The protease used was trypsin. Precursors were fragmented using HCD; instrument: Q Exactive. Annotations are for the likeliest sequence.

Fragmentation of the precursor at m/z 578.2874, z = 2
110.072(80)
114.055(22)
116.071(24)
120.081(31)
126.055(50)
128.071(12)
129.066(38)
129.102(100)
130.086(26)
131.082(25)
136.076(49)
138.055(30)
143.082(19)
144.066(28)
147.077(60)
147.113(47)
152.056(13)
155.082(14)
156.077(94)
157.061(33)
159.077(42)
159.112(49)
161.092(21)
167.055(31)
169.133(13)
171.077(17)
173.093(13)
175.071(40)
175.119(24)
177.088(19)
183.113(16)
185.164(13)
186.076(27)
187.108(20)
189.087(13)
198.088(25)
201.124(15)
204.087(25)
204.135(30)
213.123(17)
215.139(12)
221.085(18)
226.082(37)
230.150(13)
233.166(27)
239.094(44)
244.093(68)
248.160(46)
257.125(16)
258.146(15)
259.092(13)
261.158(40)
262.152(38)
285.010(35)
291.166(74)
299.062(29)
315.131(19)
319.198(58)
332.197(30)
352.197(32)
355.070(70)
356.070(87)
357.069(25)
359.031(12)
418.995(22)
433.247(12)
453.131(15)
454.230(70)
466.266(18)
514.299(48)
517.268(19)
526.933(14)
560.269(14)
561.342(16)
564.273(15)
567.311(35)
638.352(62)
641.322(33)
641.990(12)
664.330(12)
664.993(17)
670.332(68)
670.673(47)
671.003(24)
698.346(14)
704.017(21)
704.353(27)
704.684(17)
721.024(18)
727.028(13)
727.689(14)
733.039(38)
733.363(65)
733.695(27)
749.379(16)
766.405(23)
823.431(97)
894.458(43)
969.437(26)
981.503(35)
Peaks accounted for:
ion	m/z
y1-H2O	129.102
y1-NH3	130.086
imm. Y	136.076
a2	147.077
y1	147.113
b2-H2O	157.061
b2	175.071
y2-NH3	187.108
y2	204.135
b3-H2O	244.093
int. AGQ	257.125
y3	291.166
b4-H2O	315.131
y4	454.230
y5	567.311
y6	638.352
y7-NH3	749.379
y7	766.405
y8	823.431
y9	894.458
y10	981.503
Rank 1: SSSAGQALYSGK (high)
Elemental formula: C48H78N14O19 | Calculated monoisotopic mass: 1154.5568 Da | Mass error: +3.0 ppm | Bond coverage: 10 of 11 | Observed mass: 1154.560 Da | Cleavage: one end was not made by the enzyme